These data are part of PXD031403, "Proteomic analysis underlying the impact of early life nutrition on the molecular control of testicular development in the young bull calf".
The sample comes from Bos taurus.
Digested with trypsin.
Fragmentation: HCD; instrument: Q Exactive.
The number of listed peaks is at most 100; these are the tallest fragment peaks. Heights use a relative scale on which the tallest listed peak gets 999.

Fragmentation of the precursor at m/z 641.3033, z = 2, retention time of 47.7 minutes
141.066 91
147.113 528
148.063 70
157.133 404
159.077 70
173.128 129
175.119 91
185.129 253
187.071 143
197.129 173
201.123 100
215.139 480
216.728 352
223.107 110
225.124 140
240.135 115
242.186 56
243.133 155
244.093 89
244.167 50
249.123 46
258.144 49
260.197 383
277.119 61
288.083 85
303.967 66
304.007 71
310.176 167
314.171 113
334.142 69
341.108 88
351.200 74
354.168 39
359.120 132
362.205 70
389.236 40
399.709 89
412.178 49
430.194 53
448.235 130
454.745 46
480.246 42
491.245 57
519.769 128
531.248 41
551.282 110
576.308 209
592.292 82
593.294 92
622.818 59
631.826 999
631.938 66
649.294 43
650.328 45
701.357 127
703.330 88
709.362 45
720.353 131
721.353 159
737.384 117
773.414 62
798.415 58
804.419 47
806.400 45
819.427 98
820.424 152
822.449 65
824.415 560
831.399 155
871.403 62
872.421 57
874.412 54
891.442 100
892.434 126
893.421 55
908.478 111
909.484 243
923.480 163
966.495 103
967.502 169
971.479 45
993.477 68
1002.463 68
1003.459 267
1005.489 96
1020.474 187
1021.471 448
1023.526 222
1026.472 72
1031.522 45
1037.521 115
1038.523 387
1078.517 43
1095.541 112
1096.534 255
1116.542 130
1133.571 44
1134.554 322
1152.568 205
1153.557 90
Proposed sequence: ADGDVSSVAEGFK - very high, 99%
Formula: C54H84N14O22
Explained intensity: 20%
Bond coverage: 9 of 12
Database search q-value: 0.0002
Organism: Bos taurus
Neutral mass: 1280.592 Da
Residues the ladder does not order: A1-D2, S7-V8, G11-F12
Annotation:
147.113 → y1
351.200 → y3
480.246 → y4
551.282 → y5
737.384 → y7
824.415 → y8
923.480 → y9
1095.541 → y11
187.071 → b2
244.093 → b3
359.120 → b4
720.353 → y7-NH3
806.400 → y8-H2O
341.108 → b4-H2O
159.077 → a2
240.135 → internal SVA-H2O
258.144 → internal SVA
288.083 → internal DGD
334.142 → internal EGF